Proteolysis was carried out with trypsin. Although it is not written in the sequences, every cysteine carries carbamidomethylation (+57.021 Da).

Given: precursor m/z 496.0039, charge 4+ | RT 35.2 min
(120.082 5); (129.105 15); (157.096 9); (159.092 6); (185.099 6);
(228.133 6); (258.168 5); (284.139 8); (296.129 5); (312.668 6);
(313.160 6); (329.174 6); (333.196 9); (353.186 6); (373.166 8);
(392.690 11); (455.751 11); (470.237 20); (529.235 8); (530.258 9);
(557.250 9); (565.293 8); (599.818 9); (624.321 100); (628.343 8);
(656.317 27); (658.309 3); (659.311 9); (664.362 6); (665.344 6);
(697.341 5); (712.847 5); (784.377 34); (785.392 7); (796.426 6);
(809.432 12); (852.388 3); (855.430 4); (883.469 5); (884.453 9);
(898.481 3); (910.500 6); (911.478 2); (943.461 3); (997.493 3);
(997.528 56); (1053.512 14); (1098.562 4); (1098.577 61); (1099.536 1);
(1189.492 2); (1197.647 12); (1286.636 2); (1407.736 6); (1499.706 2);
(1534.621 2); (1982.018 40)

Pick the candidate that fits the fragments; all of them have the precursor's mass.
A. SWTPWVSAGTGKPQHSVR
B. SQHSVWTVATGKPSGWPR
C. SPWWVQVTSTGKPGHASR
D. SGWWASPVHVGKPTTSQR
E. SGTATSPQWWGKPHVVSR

C - SPWWVQVTSTGKPGHASR.

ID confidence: 0.99
Matched peaks:
y6	624.32
y10	997.53
b6	784.38
b5	656.32
y4	470.24
b9-18	1053.51
y12	1197.65
y8	809.43
y9(2+)	455.75
a2	157.10
y3	333.20
b4	557.25
internal PW	284.14
internal WW	373.17
b6 13C	785.39
immonium W	159.09
b2	185.10
y6(2+)	312.67
internal PWWVQV	796.43
y9	910.50
internal VQ	228.13
y14-17	1407.74
b7	883.47
y11	1098.56